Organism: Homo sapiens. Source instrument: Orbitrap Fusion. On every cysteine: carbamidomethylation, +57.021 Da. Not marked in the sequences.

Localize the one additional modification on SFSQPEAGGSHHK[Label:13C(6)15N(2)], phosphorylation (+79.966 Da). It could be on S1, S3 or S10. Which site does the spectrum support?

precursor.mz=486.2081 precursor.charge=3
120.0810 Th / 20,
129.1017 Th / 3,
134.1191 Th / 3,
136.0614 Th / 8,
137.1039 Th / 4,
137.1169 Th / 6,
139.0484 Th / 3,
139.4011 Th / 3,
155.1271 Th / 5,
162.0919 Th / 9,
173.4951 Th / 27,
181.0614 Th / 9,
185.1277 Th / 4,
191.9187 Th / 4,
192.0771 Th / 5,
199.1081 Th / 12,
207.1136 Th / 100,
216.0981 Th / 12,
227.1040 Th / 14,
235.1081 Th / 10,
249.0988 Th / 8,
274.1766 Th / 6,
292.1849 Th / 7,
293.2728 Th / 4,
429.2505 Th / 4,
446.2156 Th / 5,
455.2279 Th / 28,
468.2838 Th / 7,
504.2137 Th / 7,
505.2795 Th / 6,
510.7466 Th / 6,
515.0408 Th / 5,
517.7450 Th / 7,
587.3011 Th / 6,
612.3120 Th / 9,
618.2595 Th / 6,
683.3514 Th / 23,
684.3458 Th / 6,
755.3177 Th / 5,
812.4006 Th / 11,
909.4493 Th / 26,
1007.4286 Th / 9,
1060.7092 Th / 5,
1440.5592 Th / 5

Assigned site S10: SFSQPEAGGS[Phospho]HHK[Label:13C(6)15N(2)]. With the modification on S10 there is a fit to y9++ at 504.2137 and y9 at 1007.4286; with it on S3 there is not. The evidence from b2 at 235.1081, y9++ at 504.2137 and y9 at 1007.4286 fits S10 and not S1.

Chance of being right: 99%
Peak identities: 155.1271 is y1; 292.1849 is y2; 429.2505 is y3; 1007.4286 is y9; 504.2137 is y9++; 235.1081 is b2; 137.1169 is y1-H2O; 274.1766 is y2-H2O; 612.3120 is y6-H3PO4; 683.3514 is y7-H3PO4; 812.4006 is y8-H3PO4; 909.4493 is y9-H3PO4; 455.2279 is y9-H3PO4++; 207.1136 is a2; 199.1081 is int PE-CO; 216.0981 is int SQ; 227.1040 is int PE; 120.0810 is imm. F; 684.3458 is y7-H3PO4 isotope